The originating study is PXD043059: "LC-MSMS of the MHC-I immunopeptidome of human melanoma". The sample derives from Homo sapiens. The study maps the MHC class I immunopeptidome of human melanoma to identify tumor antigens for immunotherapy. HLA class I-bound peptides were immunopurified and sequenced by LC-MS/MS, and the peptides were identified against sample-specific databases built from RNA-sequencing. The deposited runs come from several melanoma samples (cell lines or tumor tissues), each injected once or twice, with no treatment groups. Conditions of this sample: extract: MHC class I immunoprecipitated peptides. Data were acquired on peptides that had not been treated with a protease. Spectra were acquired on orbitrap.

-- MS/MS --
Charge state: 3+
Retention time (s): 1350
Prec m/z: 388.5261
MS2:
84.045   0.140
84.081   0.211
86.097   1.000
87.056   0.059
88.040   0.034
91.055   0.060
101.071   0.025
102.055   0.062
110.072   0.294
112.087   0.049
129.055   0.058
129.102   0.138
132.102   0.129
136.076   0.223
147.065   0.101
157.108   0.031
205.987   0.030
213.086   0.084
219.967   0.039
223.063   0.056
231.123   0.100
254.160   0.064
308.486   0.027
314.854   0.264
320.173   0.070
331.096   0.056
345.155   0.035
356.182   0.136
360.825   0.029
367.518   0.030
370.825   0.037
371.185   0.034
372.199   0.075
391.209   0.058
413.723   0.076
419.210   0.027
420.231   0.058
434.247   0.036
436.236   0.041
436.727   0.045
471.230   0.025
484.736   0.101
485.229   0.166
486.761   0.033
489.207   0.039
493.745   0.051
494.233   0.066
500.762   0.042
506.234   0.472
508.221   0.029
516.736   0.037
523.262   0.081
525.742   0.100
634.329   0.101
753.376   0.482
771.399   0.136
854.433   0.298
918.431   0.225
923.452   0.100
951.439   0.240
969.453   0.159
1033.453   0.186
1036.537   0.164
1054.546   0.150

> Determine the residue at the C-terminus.
Leucine or isoleucine (L/I).

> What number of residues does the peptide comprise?
Peptide length = 9 residues.

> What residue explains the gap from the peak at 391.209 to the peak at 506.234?
The interval measures 115.025 and matches aspartate (D), residue mass 115.027.

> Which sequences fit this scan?
RYADKHM[+15.9949]NI
How sure: 99%
Other contenders: none close

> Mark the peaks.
[(84.08, "imm(K-NH3)"), (86.10, "imm(L/I)"), (87.06, "imm(N)"), (88.04, "imm(D)"), (110.07, "imm(H)"), (112.09, "imm(R-NH3)"), (132.10, "y1"), (136.08, "imm(Y)"), (320.17, "b2"), (391.21, "b3"), (489.21, "b4-NH3"), (506.23, "b4"), (508.22, "b8-NH3^2+"), (516.74, "b8^2+"), (634.33, "b5"), (753.38, "b6-H2O"), (771.40, "b6"), (918.43, "b7")]